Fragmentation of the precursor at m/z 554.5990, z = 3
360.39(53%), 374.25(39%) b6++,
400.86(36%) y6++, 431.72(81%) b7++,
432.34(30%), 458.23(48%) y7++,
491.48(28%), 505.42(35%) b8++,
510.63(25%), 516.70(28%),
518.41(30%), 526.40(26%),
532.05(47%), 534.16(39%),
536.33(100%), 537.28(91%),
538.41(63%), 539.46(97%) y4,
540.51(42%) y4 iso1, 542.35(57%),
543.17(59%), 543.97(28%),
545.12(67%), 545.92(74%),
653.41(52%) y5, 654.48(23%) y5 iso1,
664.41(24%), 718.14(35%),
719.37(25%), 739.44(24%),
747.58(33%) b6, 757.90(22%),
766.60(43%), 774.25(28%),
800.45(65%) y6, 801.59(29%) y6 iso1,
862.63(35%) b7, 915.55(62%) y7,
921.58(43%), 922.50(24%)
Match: YKLENVDFNYNDK
Assignment confidence: 99%
Other contenders: -
Formula: C75H108N18O25; Precursor neutral mass: 1660.775 Da; Residues the ladder does not order: Y1-V6, Y10-K13

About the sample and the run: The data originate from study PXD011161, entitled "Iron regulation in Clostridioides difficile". The sample material stems from Clostridioides difficile 050-P50-2011. Cells lysed by sonication in urea/thiourea/CHAPS buffer, acetone precipitation, SDS-PAGE with lanes cut into 10 slices, in-gel trypsin digestion; nanoLC (self-packed C18, 80 min acetic acid/acetonitrile gradient) on an Orbitrap Elite. The sample: material: cells (cytoplasmic proteome); genotype: wild type; treatment: high iron; dose: 15 µM iron; time: exponential growth phase; medium: Clostridium difficile minimal medium (CDMM). Protein digestion was performed with trypsin. Measured on LTQ Orbitrap Elite (CID). Expect fragment mass errors of up to 0.5 m/z.